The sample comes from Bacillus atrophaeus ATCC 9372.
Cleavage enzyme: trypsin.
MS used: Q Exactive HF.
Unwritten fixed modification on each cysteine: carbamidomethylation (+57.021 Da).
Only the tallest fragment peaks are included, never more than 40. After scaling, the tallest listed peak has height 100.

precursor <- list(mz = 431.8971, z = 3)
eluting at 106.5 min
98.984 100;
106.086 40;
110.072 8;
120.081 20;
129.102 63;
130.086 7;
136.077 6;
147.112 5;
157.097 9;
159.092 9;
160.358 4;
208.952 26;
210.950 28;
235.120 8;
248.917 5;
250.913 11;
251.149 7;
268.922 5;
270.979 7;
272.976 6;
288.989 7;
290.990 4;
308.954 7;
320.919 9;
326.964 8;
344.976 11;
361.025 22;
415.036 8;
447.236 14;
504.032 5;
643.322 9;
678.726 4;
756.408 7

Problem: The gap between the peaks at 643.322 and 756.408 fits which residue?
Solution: A gap of 113.086 fits leucine or isoleucine (L/I), residue mass 113.084.

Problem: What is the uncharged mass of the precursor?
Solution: 1292.669 Da; that is (m/z − 1.00728) times 3.

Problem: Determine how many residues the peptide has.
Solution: Residues: 10.

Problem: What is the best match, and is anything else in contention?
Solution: GVFPHLYFWK [confident, 99%]

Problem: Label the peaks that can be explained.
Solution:
110.072: immonium H
120.081: immonium F
129.102: a2
130.086: y1-NH3
136.077: immonium Y
147.112: y1
157.097: b2
159.092: immonium W
447.236: y6++
643.322: y4
756.408: y5

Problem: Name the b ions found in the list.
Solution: b2.

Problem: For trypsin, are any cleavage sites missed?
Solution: No missed sites.

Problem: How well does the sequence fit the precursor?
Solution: The error is -0.9 ppm, given a calculated m/z of 431.8975.

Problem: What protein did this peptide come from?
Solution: YuiH (BATR1942_13840, A0ABN3ZCE4), residues 150 to 159.